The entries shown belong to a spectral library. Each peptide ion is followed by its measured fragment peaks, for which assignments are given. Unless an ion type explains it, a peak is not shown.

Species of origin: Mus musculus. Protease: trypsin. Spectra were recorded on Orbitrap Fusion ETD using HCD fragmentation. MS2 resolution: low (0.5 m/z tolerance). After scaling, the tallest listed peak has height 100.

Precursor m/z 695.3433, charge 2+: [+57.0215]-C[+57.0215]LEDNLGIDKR
175.0	19	y1
190.0	17	a1
218.2	9	b1
303.2	100	y2 or a2
331.2	20	b2
460.2	10	b3
513.3	8	y4-H2O
531.5	9	y4
557.3	20	b4-H2O
575.3	10	b4
588.4	24	y5
589.5	9	y5 isotope
686.7	44	prec-H2O++
689.2	13	b5
701.5	10	y6
802.4	9	b6
815.7	36	y7
859.6	7	b7
930.5	31	y8
931.5	13	y8 isotope
1059.6	53	y9
1060.6	19	y9 isotope
1172.7	9	y10
Conf.: very likely, 90%

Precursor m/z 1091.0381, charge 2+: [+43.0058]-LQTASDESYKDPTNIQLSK
129.0	29	a1 or y1-H2O
136.1	23	imm Y
234.2	27	y2
285.2	31	b2
347.4	23	y3
368.2	34	b3-H2O
386.2	23	b3
439.3	52	b4-H2O
457.3	25	b4
475.4	26	y4
642.4	59	b6-NH3
900.6	100	y8
901.6	30	y8 isotope
1015.6	41	y9
1016.5	28	y9 isotope
1143.7	21	y10
1281.7	49	b11
1282.6	27	b11 isotope
1306.7	20	y11
1393.8	21	y12
1394.7	19	y12 isotope
Conf.: very likely, 85%